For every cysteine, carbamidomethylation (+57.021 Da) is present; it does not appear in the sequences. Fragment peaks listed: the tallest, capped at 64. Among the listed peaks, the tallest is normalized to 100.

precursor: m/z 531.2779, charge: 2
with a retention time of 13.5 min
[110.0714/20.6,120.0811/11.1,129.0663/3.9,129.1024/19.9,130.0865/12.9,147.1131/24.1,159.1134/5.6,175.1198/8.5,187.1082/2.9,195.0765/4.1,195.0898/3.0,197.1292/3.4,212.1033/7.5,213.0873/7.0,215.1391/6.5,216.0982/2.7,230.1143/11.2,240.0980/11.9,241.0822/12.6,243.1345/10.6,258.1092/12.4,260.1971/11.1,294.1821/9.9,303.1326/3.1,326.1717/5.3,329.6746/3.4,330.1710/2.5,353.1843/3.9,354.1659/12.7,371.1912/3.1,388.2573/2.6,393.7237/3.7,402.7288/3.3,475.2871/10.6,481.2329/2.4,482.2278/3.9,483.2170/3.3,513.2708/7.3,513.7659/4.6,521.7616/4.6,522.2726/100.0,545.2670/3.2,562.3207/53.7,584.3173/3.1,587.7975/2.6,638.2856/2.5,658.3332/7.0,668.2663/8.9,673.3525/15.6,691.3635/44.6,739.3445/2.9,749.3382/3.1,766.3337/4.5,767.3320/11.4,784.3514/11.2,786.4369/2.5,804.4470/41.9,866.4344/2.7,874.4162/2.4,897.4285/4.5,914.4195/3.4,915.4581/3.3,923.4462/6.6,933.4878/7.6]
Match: QELESSQLK
Match confidence: high, 99%
PTMs: none
Chemical formula: C44H76N12O18
Error: +1.1 ppm
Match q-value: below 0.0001
Precursor neutral mass: 1060.541 Da
Order not fixed by the main ion series: none
Peak labels:
ion	m/z
y(1)	147.11
y(2)	260.20
y(3)	388.26
y(4)	475.29
y(5)	562.32
y(6)	691.36
y(7)	804.45
y(7)++	402.73
y(8)	933.49
b(2)	258.11
b(3)	371.19
y(1)-H2O	129.10
y(1)-NH3	130.09
y(6)-H2O	673.35
y(7)-H2O	786.44
y(7)-H2O++	393.72
b(2)-H2O	240.10
b(2)-NH3	241.08
b(3)-H2O	353.18
b(3)-NH3	354.17
b(4)-H2O	482.23
b(7)-H2O	784.35
b(8)-H2O	897.43
a(2)	230.11
precursor-H2O++	522.27
int(EL-CO)	215.14
int(SQ)	216.10
int(EL)	243.13
int(SSQ)	303.13

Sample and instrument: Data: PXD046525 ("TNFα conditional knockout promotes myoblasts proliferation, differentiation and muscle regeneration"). The analysed material came from Mus musculus. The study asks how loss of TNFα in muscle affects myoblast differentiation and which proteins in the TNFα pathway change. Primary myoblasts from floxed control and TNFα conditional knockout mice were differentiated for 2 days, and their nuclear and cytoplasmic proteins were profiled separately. Recorded for this sample: material: primary myoblasts; genotype: floxed control (Tnf flox); time: 2 days differentiation; extract: nuclear protein fraction. Enzyme: trypsin. The mass spectrometer used was Orbitrap Exploris 480, with HCD as the fragmentation method.